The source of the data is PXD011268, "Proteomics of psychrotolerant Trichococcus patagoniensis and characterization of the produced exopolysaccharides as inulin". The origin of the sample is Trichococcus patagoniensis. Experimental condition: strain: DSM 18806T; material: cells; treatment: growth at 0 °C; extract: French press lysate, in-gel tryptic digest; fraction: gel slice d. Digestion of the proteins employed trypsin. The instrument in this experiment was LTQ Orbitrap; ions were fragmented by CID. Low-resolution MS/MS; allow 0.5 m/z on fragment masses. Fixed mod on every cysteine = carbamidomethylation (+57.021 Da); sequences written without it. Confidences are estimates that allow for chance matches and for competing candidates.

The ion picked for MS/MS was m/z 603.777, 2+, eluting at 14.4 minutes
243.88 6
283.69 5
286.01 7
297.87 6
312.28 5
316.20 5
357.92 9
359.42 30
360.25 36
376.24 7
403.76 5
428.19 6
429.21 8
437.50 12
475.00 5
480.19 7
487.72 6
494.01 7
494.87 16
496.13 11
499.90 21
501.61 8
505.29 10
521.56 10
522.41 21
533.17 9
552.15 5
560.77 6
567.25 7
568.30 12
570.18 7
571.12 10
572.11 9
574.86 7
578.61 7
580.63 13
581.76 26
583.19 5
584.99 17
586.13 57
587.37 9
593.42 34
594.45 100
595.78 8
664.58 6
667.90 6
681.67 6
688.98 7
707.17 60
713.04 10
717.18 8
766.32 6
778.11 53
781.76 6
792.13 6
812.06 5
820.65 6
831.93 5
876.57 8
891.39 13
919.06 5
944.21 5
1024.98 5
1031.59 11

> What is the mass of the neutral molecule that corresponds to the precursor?
Neutral mass: 1205.539 Da; formula: (m/z − 1.00728) × 2.

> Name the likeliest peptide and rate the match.
ADELANAM(+15.99)EAR (prob. 99%)

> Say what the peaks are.
316.20 is b3 | 429.21 is b4 | 499.90 is b5 | 568.30 is y10^2 | 593.42 is y5 | 594.45 is precursor-H2O^2 | 707.17 is y6 | 778.11 is y7 | 891.39 is y8 | 944.21 is b9-NH3

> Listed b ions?
b3, b4 and b5.

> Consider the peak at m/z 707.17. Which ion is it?
Ion: y6. m/z: 707.17. Corresponds to the last 6 residues (NAMEAR), charge 1+.